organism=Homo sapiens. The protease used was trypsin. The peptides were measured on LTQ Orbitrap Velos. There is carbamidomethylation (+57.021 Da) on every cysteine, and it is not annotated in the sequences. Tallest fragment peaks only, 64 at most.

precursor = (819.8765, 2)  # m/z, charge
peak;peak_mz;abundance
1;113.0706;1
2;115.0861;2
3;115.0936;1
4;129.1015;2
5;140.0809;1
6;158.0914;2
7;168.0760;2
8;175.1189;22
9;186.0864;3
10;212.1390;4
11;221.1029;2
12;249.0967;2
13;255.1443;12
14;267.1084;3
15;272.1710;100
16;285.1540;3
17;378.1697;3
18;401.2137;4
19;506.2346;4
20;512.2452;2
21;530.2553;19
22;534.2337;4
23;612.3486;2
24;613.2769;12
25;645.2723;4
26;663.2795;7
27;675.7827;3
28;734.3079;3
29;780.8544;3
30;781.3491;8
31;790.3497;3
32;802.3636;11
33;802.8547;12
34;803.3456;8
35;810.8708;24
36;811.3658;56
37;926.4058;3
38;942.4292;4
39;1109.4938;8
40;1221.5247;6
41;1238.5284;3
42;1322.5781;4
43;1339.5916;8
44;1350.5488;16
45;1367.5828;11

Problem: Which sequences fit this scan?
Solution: QGVEHEASRDEEPR
Probability: 99%

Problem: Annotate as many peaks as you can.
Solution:
| m/z | ion |
|---|---|
| 158.09 | a2 |
| 168.08 | b2-H2O |
| 175.12 | y1 |
| 186.09 | b2 |
| 249.10 | internal EH-H2O |
| 255.14 | y2-NH3 |
| 267.11 | internal EH |
| 272.17 | y2 |
| 285.15 | b3 |
| 401.21 | y3 |
| 512.25 | y4-H2O |
| 530.26 | y4 |
| 534.23 | b5-NH3 |
| 613.28 | y10++ |
| 645.27 | y5 |
| 663.28 | b6-NH3 |
| 675.78 | b12-NH3++ |
| 734.31 | b7-NH3 |
| 810.87 | precursor-H2O++ |
| 811.37 | precursor-NH3++ |
| 942.43 | y8-NH3 |
| 1109.49 | b10 |
| 1221.52 | b11-NH3 |
| 1238.53 | b11 |
| 1339.59 | a12 |
| 1350.55 | b12-NH3 |
| 1367.58 | b12 |

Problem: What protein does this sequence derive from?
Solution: Ly6/PLAUR domain-containing protein 3 (LYPD3, O95274), residues 282 to 295.

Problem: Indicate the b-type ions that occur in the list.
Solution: b2, b3, b10, b11 and b12.

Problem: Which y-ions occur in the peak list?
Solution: y1, y2, y3, y4, y5 and y10.

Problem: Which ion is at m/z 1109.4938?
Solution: Ion b10 is the peak at m/z 1109.4938: the first 10 residues (QGVEHEASRD), charge 1+.